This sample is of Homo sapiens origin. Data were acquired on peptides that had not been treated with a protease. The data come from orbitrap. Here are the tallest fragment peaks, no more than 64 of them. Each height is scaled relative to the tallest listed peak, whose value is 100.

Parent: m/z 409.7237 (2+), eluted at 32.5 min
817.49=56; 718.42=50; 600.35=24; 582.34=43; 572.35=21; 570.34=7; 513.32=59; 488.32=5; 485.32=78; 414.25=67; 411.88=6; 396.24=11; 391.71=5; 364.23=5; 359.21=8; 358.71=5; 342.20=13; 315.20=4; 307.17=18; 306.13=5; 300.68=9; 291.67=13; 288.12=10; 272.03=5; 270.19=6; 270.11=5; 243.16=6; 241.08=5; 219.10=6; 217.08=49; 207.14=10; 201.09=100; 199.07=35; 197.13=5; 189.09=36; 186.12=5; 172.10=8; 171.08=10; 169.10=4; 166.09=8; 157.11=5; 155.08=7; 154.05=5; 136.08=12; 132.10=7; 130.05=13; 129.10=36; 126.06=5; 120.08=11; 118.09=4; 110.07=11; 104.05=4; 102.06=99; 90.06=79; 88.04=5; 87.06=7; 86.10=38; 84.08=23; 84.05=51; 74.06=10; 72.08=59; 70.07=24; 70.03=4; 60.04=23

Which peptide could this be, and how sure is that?
RLGSVSEA [near certain, 99%]

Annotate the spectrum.
y2-H2O (201.09), Imm-E (102.06), y1 (90.06), a5 (485.32), b4 (414.25), b5 (513.32), Imm-V (72.08), Imm-E-H2O (84.05), b6-H2O (582.34), Imm-L/I (86.10), b6 (600.35), Imm-S (60.04), a6 (572.35), b6-H2O 2+ (291.67), b4-H2O (396.24), y3-H2O (288.12), b6 2+ (300.68), b2 (270.19), y2 (219.10), y3 (306.13)

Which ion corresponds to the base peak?
m/z: 201.09 | Ion: y2-H2O | Description: the last 2 residues (EA), charge 1+ after loss of water